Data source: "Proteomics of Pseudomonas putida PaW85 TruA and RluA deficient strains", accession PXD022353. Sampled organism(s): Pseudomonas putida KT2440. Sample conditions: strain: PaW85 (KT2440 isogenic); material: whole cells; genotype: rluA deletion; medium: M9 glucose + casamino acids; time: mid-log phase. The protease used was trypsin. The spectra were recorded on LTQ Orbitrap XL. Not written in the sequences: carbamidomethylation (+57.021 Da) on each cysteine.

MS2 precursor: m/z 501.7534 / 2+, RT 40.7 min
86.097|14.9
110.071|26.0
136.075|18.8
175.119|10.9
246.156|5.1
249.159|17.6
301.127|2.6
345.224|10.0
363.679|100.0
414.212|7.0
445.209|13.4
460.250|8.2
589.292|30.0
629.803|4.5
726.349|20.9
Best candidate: LYHEDAVR
Certainty: secure
Modifications: none
Elemental formula: C44H67N13O14
Theoretical neutral mass: 1001.4930 Da
Precursor mass error: -0.8 ppm
Intensity explained: 97%
Taxon: Pseudomonas putida
Order not fixed by the main ion series: A6-V7
Ions assigned:
| m/z | ion |
|---|---|
| 175.119 | y1 |
| 345.224 | y3 |
| 460.250 | y4 |
| 589.292 | y5 |
| 726.349 | y6 |
| 363.679 | y6^2 |
| 445.209 | y7^2 |
| 414.212 | b3 |
| 249.159 | a2 |
| 301.127 | internal YH |
| 86.097 | Imm-L/I |
| 110.071 | Imm-H |
| 136.075 | Imm-Y |